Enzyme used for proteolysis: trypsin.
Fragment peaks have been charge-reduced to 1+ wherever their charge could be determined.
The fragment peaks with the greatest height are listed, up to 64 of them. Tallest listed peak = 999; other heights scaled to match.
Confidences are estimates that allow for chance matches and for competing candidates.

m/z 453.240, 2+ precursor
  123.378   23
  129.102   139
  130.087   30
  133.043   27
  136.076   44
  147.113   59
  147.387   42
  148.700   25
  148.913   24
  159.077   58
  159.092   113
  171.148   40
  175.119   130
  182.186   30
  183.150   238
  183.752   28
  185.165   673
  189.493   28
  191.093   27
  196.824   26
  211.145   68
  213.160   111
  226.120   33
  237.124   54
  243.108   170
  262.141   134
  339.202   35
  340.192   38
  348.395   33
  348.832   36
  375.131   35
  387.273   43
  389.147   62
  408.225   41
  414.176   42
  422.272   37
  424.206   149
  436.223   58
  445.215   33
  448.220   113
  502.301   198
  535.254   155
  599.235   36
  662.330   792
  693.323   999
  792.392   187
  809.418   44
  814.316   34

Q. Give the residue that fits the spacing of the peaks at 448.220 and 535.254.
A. The gap amounts to 87.034; the matching residue is serine (S) at residue mass 87.032.

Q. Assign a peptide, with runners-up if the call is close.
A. LVSASWDK
Confidence: confident, 99%
Not ruled out: n/a

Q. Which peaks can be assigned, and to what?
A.
y(1)-H2O	129.102
y(1)-NH3	130.087
y(1)	147.113
int SA	159.077
W immonium	159.092
a(2)	185.165
b(2)	213.160
y(2)	262.141
int SWD	389.147
y(3)	448.220
y(4)	535.254
y(6)	693.323
y(7)	792.392

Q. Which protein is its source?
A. Periodic tryptophan protein 2 homolog (LOC118263836, A0A9R0E8Z7, Spodoptera frugiperda), residues 533 to 540 (not unique: other genes encoding it, 2).